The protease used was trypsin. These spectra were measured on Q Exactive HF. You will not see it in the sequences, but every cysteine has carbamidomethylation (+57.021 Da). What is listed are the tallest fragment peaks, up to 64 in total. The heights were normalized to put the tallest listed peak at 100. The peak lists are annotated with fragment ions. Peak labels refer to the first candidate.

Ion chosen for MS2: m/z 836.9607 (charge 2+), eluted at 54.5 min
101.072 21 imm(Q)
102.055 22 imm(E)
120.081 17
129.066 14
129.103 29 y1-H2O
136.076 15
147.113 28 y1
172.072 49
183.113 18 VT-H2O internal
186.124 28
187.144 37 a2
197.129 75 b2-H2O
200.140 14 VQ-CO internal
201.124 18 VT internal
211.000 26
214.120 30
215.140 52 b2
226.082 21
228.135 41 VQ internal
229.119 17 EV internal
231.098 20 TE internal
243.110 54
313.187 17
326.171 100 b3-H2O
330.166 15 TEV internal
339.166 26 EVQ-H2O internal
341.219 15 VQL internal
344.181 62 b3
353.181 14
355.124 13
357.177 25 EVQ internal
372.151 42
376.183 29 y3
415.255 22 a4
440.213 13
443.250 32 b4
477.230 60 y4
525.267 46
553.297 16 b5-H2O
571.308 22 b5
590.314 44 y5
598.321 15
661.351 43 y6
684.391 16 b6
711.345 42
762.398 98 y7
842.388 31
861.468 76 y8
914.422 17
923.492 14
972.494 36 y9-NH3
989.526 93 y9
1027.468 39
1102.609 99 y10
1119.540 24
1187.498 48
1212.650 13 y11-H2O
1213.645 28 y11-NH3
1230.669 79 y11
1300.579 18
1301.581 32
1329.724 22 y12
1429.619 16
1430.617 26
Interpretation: LTEVQLQVTALTNDK
Certainty: almost certain
Mods: none | Molecular formula: C72H125N19O26 | Precursor error: +1.5 ppm | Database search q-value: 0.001 | Measured neutral mass: 1671.907 Da | Stretches of unproven order: L1-T2, N13-D14